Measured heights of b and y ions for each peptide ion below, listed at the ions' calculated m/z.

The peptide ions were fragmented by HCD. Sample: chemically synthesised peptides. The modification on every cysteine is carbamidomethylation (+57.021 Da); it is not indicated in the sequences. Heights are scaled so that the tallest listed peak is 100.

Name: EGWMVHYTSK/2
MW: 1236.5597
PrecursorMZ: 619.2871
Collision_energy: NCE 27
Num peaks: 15
147.113 32 y1
234.145 23 y2
335.193 32 y3
373.151 41 b3
433.215 9 y7^2+
498.256 45 y4
504.191 18 b4
526.255 45 y8^2+
554.766 27 y9^2+
635.315 100 y5
734.383 73 y6
740.318 14 b6
865.424 77 y7
903.382 9 b7
1004.429 9 b8

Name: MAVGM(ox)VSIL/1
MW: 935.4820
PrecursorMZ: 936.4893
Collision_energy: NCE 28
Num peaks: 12
203.085 10 b2
302.153 8 b3
332.218 2 y3
359.175 16 b4
431.286 4 y4
506.210 100 b5
578.322 6 y5
605.279 90 b6
635.343 8 y6
692.311 45 b7
734.412 11 y7
805.395 32 b8

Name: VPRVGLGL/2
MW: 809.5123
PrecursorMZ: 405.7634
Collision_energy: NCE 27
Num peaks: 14
132.102 21 y1
189.123 35 y2
197.128 3 b2
302.207 1 y3
340.216 2 b7^2+
353.230 3 b3
356.229 72 y7^2+
452.298 2 b4
458.297 2 y5
509.319 8 b5
614.398 16 y6
622.404 43 b6
679.425 39 b7
711.451 100 y7

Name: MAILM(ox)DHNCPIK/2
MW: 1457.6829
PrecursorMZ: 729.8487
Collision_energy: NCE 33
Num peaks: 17
147.113 53 y1
203.085 100 b2
260.197 7 y2
316.169 55 b3
357.250 27 y3
429.253 6 b4
515.726 10 y8^2+
517.280 27 y4
572.268 33 y9^2+
628.810 20 y10^2+
631.323 24 y5
664.328 10 y11^2+
768.382 35 y6
883.409 39 y7
1030.444 23 y8
1102.448 7 b9
1143.529 39 y9

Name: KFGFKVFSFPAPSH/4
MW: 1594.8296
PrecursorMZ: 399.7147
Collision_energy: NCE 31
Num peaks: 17
156.077 100 y1
170.584 6 y3^2+
243.109 31 y2
254.629 22 y5^2+
276.171 5 b2
333.192 2 b3
340.162 71 y3
411.199 17 y4
427.750 4 b7^2+
471.266 7 b8^2+
480.261 8 b4
508.251 13 y5
544.800 9 b9^2+
608.355 4 b5
707.424 4 b6
854.492 5 b7
941.524 4 b8